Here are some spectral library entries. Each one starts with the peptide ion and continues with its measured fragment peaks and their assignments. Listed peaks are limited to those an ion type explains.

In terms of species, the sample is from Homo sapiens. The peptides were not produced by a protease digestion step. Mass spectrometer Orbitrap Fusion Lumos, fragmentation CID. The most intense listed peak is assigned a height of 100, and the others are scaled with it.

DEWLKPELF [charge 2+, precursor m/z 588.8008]
217.082,7.2 [a2]; 245.077,17.3 [b2]; 279.171,7.2 [y2]; 431.157,59.8 [b3]; 466.767,23.9 [y7²⁺]; 505.268,92.3 [y4];
526.229,5.4 [b4-H2O]; 544.242,100.0 [b4]; 633.362,92.1 [y5]; 672.336,27.1 [b5]; 746.447,70.7 [y6]; 898.436,15.5 [b7];
932.530,56.1 [y7]; 1011.516,96.7 [b8]
Estimated probability: 99%

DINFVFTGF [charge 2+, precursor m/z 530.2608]
201.124,2.6 [a2]; 223.108,3.8 [y2]; 262.120,2.7 [internal NF]; 324.156,6.1 [y3]; 343.160,1.3 [b3]; 453.213,1.4 [y4-H2O];
471.225,94.7 [y4]; 490.231,15.7 [b4]; 495.261,8.4 [internal FVFT]; 561.307,2.2 [a5]; 570.294,17.7 [y5]; 572.273,3.4 [b5-NH3];
589.299,100.0 [b5]; 736.368,9.3 [b6]; 813.393,1.4 [y7-H2O]; 837.413,2.9 [b7]
Estimated probability: 99%

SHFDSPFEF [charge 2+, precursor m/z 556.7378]
166.087,11.6 [y1]; 277.119,14.3 [y2-H2O]; 295.130,4.4 [y2]; 336.144,1.5 [b6²⁺]; 374.171,2.4 [internal PFE]; 409.677,4.4 [b7²⁺];
465.194,13.3 [b8-H2O²⁺]; 474.199,60.6 [b8²⁺]; 487.194,3.0 [b4]; 521.242,1.9 [y4-H2O]; 539.252,12.3 [y4]; 574.227,16.7 [b5];
626.282,2.9 [y5]; 671.283,3.5 [b6]; 818.350,32.3 [b7]; 929.385,2.1 [b8-H2O]; 947.392,100.0 [b8]
Estimated probability: 99%

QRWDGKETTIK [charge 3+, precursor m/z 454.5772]
147.113,2.3 [y1]; 186.124,2.9 [internal GK]; 268.140,1.4 [b2-NH3]; 284.636,1.6 [b4-H2O²⁺]; 285.167,1.1 [b2]; 377.193,2.7 [b6-H2O²⁺];
379.724,3.3 [y7-H2O²⁺]; 380.218,1.3 [y7-NH3²⁺]; 388.730,100.0 [y7²⁺]; 441.716,1.3 [b7-H2O²⁺]; 462.293,3.9 [y4]; 542.762,1.7 [b9-H2O²⁺];
551.769,1.0 [b9²⁺]; 568.263,6.0 [b4-H2O]; 569.246,6.4 [b4-NH3]; 573.325,2.4 [y5-H2O]; 586.274,58.2 [b4]; 591.337,15.4 [y5];
599.305,5.6 [b10-H2O²⁺]; 608.310,2.4 [b10²⁺]; 626.268,1.4 [b5-NH3]; 643.295,1.7 [b5]; 771.388,1.0 [b6]
Estimated probability: 99%

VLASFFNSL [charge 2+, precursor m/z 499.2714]
185.165,25.1 [a2]; 202.083,10.3 [internal NS]; 213.160,30.2 [b2]; 219.134,17.0 [y2]; 284.198,18.3 [b3]; 315.167,8.7 [y3-H2O];
333.179,44.4 [y3]; 353.218,4.6 [b4-H2O]; 371.229,33.7 [b4]; 462.236,8.2 [y4-H2O]; 463.220,35.1 [y4-NH3]; 480.247,95.4 [y4];
518.299,100.0 [b5]; 610.291,4.5 [y5-NH3]; 627.316,36.9 [y5]; 647.357,9.9 [b6-H2O]; 665.368,84.7 [b6]; 696.340,9.7 [y6-H2O];
714.347,25.7 [y6]; 762.385,12.5 [b7-NH3]; 767.374,61.0 [y7-H2O]; 779.411,25.6 [b7]; 785.385,18.7 [y7]; 848.435,12.8 [b8-H2O];
849.422,10.1 [b8-NH3]; 866.441,43.3 [b8]
Estimated probability: 98%